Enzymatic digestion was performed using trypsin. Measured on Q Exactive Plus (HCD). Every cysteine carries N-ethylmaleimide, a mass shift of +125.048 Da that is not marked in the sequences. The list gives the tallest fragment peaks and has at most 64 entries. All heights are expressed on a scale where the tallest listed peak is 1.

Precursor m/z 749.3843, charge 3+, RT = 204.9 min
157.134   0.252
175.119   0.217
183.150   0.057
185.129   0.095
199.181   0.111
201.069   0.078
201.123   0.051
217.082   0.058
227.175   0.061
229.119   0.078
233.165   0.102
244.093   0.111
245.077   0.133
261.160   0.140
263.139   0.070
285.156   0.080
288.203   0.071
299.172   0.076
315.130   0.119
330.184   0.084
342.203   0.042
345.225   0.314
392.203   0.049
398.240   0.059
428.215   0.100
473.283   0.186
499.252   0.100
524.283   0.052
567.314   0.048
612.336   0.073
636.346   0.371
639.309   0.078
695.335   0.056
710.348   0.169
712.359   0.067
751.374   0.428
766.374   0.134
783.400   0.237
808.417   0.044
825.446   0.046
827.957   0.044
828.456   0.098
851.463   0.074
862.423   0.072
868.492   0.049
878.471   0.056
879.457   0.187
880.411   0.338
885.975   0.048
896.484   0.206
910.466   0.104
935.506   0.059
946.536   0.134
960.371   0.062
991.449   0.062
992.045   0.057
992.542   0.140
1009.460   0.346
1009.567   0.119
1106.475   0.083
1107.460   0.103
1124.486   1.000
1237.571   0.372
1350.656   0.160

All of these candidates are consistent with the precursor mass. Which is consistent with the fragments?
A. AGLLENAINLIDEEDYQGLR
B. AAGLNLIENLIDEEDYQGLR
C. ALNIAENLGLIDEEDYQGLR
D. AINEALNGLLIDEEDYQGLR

The answer is AINEALNGLLIDEEDYQGLR, option D.

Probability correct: 0.99
Peaks accounted for:
- 175.119: y1
- 288.203: y2
- 345.225: y3
- 473.283: y4
- 636.346: y5
- 751.374: y6
- 880.411: y7
- 1009.460: y8
- 1124.486: y9
- 1237.571: y10
- 1350.656: y11
- 185.129: b2
- 299.172: b3
- 428.215: b4
- 499.252: b5
- 612.336: b6
- 783.400: b8
- 896.484: b9
- 1009.567: b10
- 991.449: y8-H2O
- 1106.475: y9-H2O
- 1107.460: y9-NH3
- 766.374: b8-NH3
- 878.471: b9-H2O
- 879.457: b9-NH3
- 992.542: b10-NH3
- 157.134: a2
- 868.492: a9
- 199.181: LL-CO internal
- 201.123: ID-CO internal
- 217.082: DE-CO internal
- 227.175: LL internal
- 229.119: ID internal
- 244.093: NE internal
- 245.077: DE internal
- 285.156: LNG internal
- 315.130: NEA internal
- 342.203: LID internal
- 398.240: LNGL internal